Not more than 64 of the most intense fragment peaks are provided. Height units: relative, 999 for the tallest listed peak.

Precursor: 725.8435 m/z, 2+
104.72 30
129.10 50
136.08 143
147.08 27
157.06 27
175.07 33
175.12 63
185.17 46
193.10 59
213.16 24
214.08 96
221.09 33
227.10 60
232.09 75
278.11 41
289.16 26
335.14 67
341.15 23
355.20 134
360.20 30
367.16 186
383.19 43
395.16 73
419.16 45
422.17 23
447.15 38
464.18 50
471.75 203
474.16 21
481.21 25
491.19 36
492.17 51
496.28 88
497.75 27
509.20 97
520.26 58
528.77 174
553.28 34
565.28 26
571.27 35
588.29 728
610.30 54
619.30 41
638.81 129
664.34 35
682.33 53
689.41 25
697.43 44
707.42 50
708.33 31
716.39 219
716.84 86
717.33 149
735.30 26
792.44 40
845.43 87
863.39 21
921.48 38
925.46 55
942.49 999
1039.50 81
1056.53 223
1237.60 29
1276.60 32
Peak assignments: Y immonium 136.08, a2 147.08, b2-18 157.06, b2 175.07, y1 175.12, int(GY-28) 193.10, b3-18 214.08, int(GY) 221.09, int(PE) 227.10, b3 232.09, int(YN) 278.11, y2 289.16, int(GYN) 335.14, int(NPE) 341.15, int(PEK) 355.20, y3 360.20, a4 367.16, b4 395.16, int(SGYN) 422.17, y8(2+) 471.75, a5 481.21, b5-18 491.19, b5-17 492.17, b5 509.20, y9-17(2+) 520.26, y9(2+) 528.77, y5-17 571.27, y5 588.29, y10(2+) 610.30, y11(2+) 638.81, y12(2+) 682.33, y6 716.39, p-18(2+) 716.84, p-17(2+) 717.33, b7 735.30, y7 845.43, b8 863.39, y8-17 925.46, y8 942.49, y9-17 1039.50, y9 1056.53
Peptide call: SSGYNPEKPMANR
Confidence in the match: very strong
Other possibilities: nothing close
Modified residues: none; Matched intensity: 84%; Protein: Sulfite reductase, dissimilatory-type subunit beta (dsvB, P45575); Protein positions: 5-17; Species: Nitratidesulfovibrio vulgaris; Neutral mass: 1449.672 Da; Order taken from the database: P9-M10

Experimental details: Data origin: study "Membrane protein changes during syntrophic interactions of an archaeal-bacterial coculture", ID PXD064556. The study covers Nitratidesulfovibrio vulgaris str. Hildenborough and Methanococcus maripaludis S2. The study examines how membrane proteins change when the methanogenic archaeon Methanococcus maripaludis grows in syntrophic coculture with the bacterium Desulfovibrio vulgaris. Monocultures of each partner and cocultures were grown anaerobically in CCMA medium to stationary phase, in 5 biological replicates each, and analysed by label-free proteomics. Conditions of this sample: material: whole cells; medium: CCMA medium, anaerobic, 37 °C; time: stationary phase. Peptides were produced with trypsin as the protease. MS instrument: Orbitrap Exploris 480 | fragmentation: HCD.